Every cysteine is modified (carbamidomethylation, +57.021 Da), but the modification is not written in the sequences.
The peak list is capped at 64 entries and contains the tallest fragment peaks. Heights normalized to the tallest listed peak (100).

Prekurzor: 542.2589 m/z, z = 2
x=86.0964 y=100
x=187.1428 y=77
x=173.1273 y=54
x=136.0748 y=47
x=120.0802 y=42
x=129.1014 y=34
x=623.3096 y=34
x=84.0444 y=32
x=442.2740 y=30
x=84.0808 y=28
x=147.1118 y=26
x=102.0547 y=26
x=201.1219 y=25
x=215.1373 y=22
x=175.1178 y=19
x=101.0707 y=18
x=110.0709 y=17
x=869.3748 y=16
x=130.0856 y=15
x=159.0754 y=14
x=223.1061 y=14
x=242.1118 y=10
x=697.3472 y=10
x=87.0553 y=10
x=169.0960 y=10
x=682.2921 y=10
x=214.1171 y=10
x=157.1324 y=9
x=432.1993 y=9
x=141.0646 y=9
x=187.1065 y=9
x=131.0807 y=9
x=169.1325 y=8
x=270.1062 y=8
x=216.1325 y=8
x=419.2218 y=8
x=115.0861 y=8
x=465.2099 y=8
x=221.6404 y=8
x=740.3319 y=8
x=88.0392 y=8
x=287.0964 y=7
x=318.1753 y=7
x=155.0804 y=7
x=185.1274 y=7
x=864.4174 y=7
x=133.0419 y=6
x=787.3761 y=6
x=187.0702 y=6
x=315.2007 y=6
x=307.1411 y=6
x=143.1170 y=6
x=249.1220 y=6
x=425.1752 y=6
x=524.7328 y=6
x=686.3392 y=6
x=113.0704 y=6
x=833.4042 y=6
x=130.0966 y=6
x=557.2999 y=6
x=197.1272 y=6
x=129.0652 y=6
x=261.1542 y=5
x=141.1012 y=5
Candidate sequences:
1) TLEFQSACK: firm, 99%
Elemental formula: C46H74N12O16S | Precursor mass error: -3.1 ppm | Intensity explained: 47% | Bonds covered: 5 of 8 | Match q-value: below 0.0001 | Organism: Sparus aurata | Neutral mass: 1082.503 Da | Order not fixed by the main ion series: T1-L2, F4-Q5, S6-A7
Assigned peaks:
147.1118 → y1
307.1411 → y2
465.2099 → y4
740.3319 → y6
869.3748 → y7
215.1373 → b2
129.1014 → y1-H2O
130.0856 → y1-NH3
197.1272 → b2-H2O
187.1428 → a2
84.0444 → imm(E-H2O)
84.0808 → imm(K-NH3)
86.0964 → imm(L/I)
101.0707 → imm(Q)
102.0547 → imm(E)
120.0802 → imm(F)
133.0419 → imm(C(cam))

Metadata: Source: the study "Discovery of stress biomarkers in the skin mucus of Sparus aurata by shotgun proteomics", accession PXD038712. Sample source (organism): Sparus aurata. Sample details: material: skin mucus; treatment: repeated net-handling. enzyme=trypsin. The data come from Q Exactive.